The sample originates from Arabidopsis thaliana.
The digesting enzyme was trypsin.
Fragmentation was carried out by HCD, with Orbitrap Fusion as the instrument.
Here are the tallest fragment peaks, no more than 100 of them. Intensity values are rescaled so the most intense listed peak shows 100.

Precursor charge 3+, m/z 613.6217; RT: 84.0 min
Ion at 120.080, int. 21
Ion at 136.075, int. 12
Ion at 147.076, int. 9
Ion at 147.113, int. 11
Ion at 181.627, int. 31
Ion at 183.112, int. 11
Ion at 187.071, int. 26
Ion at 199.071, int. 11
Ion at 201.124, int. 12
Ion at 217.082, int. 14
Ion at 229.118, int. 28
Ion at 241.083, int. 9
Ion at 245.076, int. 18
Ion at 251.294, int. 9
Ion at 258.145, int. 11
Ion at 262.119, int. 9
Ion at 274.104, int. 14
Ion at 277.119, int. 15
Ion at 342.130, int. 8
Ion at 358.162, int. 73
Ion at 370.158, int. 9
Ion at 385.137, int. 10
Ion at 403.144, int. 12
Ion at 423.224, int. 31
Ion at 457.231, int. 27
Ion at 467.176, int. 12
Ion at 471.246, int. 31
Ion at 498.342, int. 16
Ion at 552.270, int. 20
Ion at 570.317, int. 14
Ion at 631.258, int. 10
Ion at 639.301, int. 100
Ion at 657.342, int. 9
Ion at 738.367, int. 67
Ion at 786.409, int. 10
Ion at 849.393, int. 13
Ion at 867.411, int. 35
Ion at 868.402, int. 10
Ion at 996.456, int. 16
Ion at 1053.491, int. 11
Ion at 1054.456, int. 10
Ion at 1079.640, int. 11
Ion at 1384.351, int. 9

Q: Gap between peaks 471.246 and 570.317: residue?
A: Spacing 99.071 -> valine (V), residue mass 99.068.

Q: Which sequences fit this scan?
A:
#1 IDELVESGEEVSEFEK, probability 0.99

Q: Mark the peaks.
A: 120.08 is immonium F, 147.11 is y1, 187.07 is int. GE, 199.07 is int. ES-H2O, 201.12 is a2, 217.08 is int. ES, 229.12 is b2, 245.08 is int. DE, 258.15 is y2-H2O, 274.10 is int. ESG, 277.12 is int. EF, 358.16 is b3, 403.14 is int. ESGE, 423.22 is y3, 457.23 is int. DELV, 471.25 is b4, 552.27 is y4, 570.32 is b5, 639.30 is y5, 738.37 is y6, 849.39 is y7-H2O, 867.41 is y7, 996.46 is y8, 1053.49 is y9

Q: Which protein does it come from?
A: Patellin-1 (PATL1, Q56WK6), residues 289 to 304; number of other genes with the same peptide: 3.